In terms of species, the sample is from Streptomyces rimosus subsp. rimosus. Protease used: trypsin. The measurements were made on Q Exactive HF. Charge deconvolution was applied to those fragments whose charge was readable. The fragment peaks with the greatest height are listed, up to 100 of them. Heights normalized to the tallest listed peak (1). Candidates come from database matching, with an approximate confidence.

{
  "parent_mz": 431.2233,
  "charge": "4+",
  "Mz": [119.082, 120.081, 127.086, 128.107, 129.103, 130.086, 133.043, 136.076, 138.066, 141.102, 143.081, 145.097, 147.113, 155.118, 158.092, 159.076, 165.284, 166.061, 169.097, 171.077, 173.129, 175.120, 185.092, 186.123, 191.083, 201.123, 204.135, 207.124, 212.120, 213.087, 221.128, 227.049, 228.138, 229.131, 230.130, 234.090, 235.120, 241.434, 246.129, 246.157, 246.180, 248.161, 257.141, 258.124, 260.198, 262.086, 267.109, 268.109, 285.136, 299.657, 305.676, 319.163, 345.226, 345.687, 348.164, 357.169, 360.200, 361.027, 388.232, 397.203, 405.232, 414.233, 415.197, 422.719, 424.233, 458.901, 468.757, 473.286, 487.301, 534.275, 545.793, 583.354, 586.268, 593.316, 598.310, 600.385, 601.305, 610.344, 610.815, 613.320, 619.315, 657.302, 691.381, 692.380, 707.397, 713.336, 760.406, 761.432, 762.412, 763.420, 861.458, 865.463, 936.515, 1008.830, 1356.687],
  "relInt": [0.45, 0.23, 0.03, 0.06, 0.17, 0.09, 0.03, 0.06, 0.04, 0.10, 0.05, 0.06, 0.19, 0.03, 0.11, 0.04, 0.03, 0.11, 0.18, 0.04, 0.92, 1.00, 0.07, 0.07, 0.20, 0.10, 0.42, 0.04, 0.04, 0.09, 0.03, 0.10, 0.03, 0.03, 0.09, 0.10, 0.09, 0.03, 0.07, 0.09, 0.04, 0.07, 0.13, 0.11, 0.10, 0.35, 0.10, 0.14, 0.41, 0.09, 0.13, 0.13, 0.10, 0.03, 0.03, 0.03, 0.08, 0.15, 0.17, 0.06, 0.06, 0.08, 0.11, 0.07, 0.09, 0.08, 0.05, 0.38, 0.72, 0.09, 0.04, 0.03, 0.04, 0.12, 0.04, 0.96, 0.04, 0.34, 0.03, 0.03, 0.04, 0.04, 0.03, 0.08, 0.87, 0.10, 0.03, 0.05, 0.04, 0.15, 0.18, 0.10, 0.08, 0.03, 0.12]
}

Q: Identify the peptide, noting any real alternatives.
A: TVFHETAAGTPHQVAR (firm)

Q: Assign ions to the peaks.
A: 175.120 is y1, 173.129 is a2, 707.397 is y6, 473.286 is y4, 610.344 is y5, 120.081 is immonium F, 305.676 is y5++, 593.316 is y5-NH3, 1356.687 is y13-H2O, 158.092 is y1-NH3, 201.123 is b2, 865.463 is y8, 345.226 is y3, 424.233 is y8-H2O++, 246.157 is y2, 458.901 is y13+++, 468.757 is y9++, 545.793 is y11-H2O++, 619.315 is y12++, 229.131 is y2-NH3, 345.687 is y6-NH3++

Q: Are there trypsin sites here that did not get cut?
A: No.